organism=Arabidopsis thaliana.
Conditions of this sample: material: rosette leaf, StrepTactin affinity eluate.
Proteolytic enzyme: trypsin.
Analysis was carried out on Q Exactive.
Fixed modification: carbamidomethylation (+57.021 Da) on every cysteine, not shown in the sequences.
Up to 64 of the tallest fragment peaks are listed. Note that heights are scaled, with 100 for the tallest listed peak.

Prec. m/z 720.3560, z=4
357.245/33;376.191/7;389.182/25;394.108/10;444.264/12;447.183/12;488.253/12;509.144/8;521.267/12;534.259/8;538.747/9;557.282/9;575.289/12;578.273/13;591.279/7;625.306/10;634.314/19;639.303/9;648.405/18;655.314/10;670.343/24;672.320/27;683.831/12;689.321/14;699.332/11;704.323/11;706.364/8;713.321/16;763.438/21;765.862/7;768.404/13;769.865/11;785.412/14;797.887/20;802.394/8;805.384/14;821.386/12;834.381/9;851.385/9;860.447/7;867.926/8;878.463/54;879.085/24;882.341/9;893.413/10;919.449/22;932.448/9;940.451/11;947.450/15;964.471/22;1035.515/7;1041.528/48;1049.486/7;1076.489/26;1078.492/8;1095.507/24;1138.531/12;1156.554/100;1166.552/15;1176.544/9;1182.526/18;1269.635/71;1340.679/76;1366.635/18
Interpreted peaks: 357.245 is y3 +PLK, 648.405 is y5 +YK, 763.438 is y6 +D, 878.463 is y7 +D, 1041.528 is y8 +Y, 521.267 is y8++, 1156.554 is y9 +D, 1269.635 is y10 +L, 1340.679 is y11 +A, 879.085 is y22+++, 575.289 is b5, 932.448 is b8 +DNK, 1095.507 is b9 +Y, 713.321 is b12++ +GWS, 769.865 is b13++ +I, 805.384 is b14++ +A, 919.449 is b16++ +LD, 1366.635 is b23++, 860.447 is y7-H2O, 1138.531 is y9-H2O, 557.282 is b5-H2O, 1078.492 is b9-NH3, 704.323 is b12-H2O++, 1049.486 is b18-H2O++, 689.321 is PSFDNK internal
What it could be:
* DKPSFDNKYGWSIALDYDDYKPLK - secure
Mods: none; Elemental formula: C134H192N30O41; Neutral mass: 2877.395 Da